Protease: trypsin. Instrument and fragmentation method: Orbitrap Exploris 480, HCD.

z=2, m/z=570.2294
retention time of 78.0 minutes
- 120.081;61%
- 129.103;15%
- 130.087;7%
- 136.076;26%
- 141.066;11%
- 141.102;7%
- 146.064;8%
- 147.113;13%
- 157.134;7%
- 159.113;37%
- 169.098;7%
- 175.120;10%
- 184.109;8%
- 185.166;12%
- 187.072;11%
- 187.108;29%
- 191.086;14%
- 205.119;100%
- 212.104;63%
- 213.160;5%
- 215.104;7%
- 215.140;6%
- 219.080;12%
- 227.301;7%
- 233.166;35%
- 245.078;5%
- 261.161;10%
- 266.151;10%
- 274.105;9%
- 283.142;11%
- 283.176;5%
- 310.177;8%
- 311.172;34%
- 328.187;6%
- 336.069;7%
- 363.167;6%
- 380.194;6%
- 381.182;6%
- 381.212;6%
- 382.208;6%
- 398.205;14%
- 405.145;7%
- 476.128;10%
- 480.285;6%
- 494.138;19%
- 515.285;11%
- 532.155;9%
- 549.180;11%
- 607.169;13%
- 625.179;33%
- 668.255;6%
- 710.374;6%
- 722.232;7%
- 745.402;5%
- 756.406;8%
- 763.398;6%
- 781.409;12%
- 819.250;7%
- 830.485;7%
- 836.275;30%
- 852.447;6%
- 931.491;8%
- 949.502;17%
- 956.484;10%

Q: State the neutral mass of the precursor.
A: Take the m/z, subtract 1.00728, multiply what remains by 2, and you get 1138.444 Da.

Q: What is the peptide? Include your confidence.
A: MSGEC[+45.9877]APNVSV
Confidence in the match: 0.99

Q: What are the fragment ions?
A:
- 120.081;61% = n/a
- 129.103;15% = n/a
- 130.087;7% = n/a
- 136.076;26% = n/a
- 141.066;11% = n/a
- 141.102;7% = n/a
- 146.064;8% = n/a
- 147.113;13% = n/a
- 157.134;7% = n/a
- 159.113;37% = n/a
- 169.098;7% = n/a
- 175.120;10% = n/a
- 184.109;8% = n/a
- 185.166;12% = n/a
- 187.072;11% = n/a
- 187.108;29% = y2-H2O
- 191.086;14% = a2
- 205.119;100% = y2
- 212.104;63% = n/a
- 213.160;5% = n/a
- 215.104;7% = n/a
- 215.140;6% = n/a
- 219.080;12% = b2
- 227.301;7% = n/a
- 233.166;35% = n/a
- 245.078;5% = n/a
- 261.161;10% = n/a
- 266.151;10% = n/a
- 274.105;9% = internal SGE
- 283.142;11% = internal APN
- 283.176;5% = n/a
- 310.177;8% = n/a
- 311.172;34% = internal PNV
- 328.187;6% = n/a
- 336.069;7% = internal GEC[+45.9877]
- 363.167;6% = n/a
- 380.194;6% = n/a
- 381.182;6% = n/a
- 381.212;6% = n/a
- 382.208;6% = internal APNV
- 398.205;14% = internal PNVS
- 405.145;7% = b4
- 476.128;10% = n/a
- 480.285;6% = n/a
- 494.138;19% = n/a
- 515.285;11% = y5
- 532.155;9% = n/a
- 549.180;11% = n/a
- 607.169;13% = b6-H2O
- 625.179;33% = b6
- 668.255;6% = n/a
- 710.374;6% = n/a
- 722.232;7% = b7
- 745.402;5% = n/a
- 756.406;8% = n/a
- 763.398;6% = n/a
- 781.409;12% = n/a
- 819.250;7% = b8-NH3
- 830.485;7% = n/a
- 836.275;30% = b8
- 852.447;6% = n/a
- 931.491;8% = n/a
- 949.502;17% = n/a
- 956.484;10% = n/a

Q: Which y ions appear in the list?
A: y2 and y5.

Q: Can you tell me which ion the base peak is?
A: m/z 205.119 = y2; the last 2 residues (SV), charge 1+.

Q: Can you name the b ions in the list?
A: b2, b4, b6, b7 and b8.